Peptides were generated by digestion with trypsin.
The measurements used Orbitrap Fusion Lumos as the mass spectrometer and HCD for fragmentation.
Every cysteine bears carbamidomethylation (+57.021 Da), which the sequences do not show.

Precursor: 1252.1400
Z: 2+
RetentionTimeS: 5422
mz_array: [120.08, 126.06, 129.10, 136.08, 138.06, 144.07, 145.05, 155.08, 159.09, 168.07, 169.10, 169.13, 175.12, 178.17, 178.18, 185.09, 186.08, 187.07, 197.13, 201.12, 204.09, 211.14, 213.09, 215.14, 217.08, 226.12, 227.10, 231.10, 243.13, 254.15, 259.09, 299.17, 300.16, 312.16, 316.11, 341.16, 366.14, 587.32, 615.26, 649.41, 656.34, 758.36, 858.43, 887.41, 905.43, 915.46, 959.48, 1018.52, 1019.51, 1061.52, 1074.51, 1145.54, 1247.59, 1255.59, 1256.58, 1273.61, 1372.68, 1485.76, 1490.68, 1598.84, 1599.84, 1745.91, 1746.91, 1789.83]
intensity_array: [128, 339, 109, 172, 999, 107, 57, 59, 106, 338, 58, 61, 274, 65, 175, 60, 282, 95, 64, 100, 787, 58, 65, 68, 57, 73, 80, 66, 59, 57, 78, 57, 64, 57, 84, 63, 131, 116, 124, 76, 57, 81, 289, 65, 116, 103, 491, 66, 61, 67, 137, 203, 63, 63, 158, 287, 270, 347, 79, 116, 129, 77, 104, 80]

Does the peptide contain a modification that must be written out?
Yes (deamidation on Q3).

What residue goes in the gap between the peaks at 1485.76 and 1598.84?
The peaks are 113.08 apart, matching leucine or isoleucine (L/I) with residue mass 113.08.

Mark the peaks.
175.12  y_1 +R
587.32  y_5
858.43  y_8 +PSS
959.48  y_9 +T
1074.51  y_10 +D
1145.54  y_11 +A
1273.61  y_12 +Q
1372.68  y_13 +V
1485.76  y_14 +L
1598.84  y_15 +I
1745.91  y_16 +F
300.16  b_3 +IGQ[+0.9840]
758.36  b_7
905.43  b_8 +F
1018.52  b_9 +I
656.34  y_6-H2O
1255.59  y_12-H2O
1256.58  y_12-NH3
887.41  b_8-H2O
299.17  internal VQA
316.11  internal GQ[+0.9840]E
120.08  imm. F
1599.84  y_15 isotope
1746.91  y_16 isotope

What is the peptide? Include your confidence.
IGQ[+0.9840]ESLEFILVQADTPSSPSIDR 85% or none of these 15%